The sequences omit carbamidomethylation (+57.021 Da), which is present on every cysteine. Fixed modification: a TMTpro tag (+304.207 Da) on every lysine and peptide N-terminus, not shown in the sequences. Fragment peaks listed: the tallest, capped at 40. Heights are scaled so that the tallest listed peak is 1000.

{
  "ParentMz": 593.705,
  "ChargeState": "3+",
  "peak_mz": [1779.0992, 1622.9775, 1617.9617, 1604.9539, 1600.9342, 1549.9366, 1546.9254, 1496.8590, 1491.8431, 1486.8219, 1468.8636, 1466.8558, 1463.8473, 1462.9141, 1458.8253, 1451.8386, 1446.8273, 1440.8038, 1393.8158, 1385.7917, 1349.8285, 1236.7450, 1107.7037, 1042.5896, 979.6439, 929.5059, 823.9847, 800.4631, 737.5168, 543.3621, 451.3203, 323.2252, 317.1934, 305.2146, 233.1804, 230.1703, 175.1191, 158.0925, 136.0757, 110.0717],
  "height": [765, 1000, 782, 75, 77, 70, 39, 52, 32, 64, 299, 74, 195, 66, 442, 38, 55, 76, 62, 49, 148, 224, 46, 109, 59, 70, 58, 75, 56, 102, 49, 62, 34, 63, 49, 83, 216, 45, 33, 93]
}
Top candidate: KIEQELLAAR (near certain)
Modifications: only the fixed ones | Monoisotopic mass: 1778.0911 Da | Backbone bonds with an ion: 8 of 9 | Species: Python bivittatus | Order not shown by the fragments: none
Peak identities: y1-NH3 at 158.0925 | y1 at 175.1191 | whole tag at 305.2146 | y3 at 317.1934 | y5 at 543.3621 | b1 at 737.5168 | y7 at 800.4631 | y8 at 929.5059 | b3 at 979.6439 | y9 at 1042.5896 | b4 at 1107.7037 | b5 at 1236.7450 | b6 at 1349.8285 | b7 at 1462.9141 | p at 1779.0992

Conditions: The sample was obtained from Python bivittatus. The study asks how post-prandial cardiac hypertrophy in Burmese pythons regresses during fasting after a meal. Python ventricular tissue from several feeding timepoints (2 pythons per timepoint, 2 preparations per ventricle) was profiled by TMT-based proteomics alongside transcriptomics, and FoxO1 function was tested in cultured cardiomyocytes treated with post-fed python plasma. Sample conditions: material: heart ventricle tissue; mixed: pooled feeding timepoints (TMT multiplex). For digestion, trypsin was used. Recorded on Q Exactive HF-X. Fragments with a clear isotope pattern were recalculated as singly charged ions.